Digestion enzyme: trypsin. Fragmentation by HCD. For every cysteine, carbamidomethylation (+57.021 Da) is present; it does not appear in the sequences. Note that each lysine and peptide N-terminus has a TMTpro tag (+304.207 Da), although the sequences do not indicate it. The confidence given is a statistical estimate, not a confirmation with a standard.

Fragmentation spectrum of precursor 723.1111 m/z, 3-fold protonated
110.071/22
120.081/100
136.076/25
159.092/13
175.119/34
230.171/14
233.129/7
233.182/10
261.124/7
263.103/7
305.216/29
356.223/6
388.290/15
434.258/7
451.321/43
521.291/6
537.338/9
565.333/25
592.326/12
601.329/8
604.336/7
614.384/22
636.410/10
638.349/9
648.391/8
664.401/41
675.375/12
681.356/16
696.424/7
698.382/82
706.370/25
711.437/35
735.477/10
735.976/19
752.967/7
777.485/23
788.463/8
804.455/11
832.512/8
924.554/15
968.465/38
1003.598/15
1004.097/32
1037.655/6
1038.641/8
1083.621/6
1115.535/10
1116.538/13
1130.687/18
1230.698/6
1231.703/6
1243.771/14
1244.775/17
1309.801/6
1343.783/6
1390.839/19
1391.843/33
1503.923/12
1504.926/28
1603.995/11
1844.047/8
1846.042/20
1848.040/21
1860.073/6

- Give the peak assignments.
  175.119 = y1 +R; 601.329 = y5; 698.382 = y6 +P; 1130.687 = y7 +K; 1243.771 = y8 +I; 1390.839 = y9 +F; 1503.923 = y10 +I; 565.333 = b2 +PY; 664.401 = b3 +V; 777.485 = b4 +I; 924.554 = b5 +F; 735.477 = b7^2 +IK; 681.356 = y6-17; 537.338 = a2; 636.410 = a3; 120.081 = imm(F); 136.076 = imm(Y); 305.216 = intact tag; 1244.775 = y8 isotope

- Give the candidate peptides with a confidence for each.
  1) PYVIFIKPPSIER (99%)

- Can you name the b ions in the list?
  b2, b3, b4, b5 and b7.